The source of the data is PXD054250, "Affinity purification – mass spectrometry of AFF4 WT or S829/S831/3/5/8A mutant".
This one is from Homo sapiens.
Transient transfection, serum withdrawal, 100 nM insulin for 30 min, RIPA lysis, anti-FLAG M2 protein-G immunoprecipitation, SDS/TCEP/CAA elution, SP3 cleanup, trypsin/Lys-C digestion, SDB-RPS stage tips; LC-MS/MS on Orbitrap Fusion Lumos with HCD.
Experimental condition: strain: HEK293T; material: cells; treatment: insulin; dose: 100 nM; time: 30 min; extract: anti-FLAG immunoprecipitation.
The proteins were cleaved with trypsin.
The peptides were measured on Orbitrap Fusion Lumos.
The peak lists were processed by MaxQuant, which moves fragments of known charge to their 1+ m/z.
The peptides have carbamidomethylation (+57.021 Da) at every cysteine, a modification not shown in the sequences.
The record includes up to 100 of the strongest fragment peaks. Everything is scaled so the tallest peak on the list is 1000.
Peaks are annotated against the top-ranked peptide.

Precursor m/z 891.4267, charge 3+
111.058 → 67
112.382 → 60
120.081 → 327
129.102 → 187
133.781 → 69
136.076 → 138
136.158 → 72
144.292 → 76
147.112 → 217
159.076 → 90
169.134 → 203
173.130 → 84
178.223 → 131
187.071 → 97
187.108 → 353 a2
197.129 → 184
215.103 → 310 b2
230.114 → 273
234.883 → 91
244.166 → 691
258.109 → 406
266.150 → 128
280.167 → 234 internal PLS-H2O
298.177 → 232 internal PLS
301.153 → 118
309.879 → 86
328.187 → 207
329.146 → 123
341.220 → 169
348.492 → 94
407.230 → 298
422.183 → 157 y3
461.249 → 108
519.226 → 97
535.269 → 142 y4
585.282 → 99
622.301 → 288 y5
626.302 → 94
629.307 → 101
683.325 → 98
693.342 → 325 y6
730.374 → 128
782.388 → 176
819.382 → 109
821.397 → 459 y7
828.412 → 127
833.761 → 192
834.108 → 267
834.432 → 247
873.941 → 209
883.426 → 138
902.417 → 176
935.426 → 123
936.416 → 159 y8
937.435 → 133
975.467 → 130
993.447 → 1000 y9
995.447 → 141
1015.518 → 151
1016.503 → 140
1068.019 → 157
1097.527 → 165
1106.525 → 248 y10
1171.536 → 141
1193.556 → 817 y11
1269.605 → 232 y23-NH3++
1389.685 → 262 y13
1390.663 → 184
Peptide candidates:
#1 DVVM[Oxidation]TQT[Phospho]PLSLPVSLGDQASISCR at M+2 (confidence 0.50)
#2 DVVM[Oxidation]T[Phospho]QTPLSLPVSLGDQASISCR at M+2 (confidence 0.20)
#3 DVVM[Oxidation]TQTPLS[Phospho]LPVSLGDQASISCR at M+2 (confidence 0.15)
Neutral mass: 2671.258 Da (M+2 peak)